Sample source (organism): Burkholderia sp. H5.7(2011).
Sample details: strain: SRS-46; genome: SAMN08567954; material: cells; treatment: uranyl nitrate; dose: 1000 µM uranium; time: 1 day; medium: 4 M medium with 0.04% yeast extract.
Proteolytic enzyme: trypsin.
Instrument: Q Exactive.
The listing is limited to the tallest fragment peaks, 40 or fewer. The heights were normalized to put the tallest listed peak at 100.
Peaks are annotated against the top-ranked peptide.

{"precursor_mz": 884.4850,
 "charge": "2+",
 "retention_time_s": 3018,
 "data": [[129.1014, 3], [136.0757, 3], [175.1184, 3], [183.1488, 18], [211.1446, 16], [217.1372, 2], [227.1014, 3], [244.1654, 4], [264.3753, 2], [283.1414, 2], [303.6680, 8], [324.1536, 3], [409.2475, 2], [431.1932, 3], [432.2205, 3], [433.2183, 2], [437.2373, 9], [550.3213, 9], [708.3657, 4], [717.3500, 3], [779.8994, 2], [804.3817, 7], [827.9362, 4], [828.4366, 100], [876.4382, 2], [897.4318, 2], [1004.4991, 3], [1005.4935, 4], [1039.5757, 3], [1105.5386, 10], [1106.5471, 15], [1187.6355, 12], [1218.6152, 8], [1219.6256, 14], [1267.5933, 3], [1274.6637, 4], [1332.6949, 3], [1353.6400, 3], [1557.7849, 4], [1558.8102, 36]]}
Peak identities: {"175.12": "y1 +R", "432.22": "y4 +EAG", "717.35": "y7 +GID", "804.38": "y8 +S", "1004.50": "y10 +SL", "1105.54": "y11 +T", "1218.62": "y12 +L", "1557.78": "y15 +PEI", "827.94": "y16 2+ +P", "211.14": "b2 +IP", "437.24": "b4 +PE", "550.32": "b5 +I", "183.15": "a2", "324.15": "int(PPE)", "1005.49": "y10 iso1"}
Proposed peptide: IPPEILTSLSGIDEAGR, confident
Elemental formula: C77H130N20O27
Theoretical neutral mass: 1766.9414 Da
Error: +7.9 ppm
Measured neutral mass: 1766.955 Da
Stretches of unproven order: P3-E4, S8-L9, G11-D13, E14-G16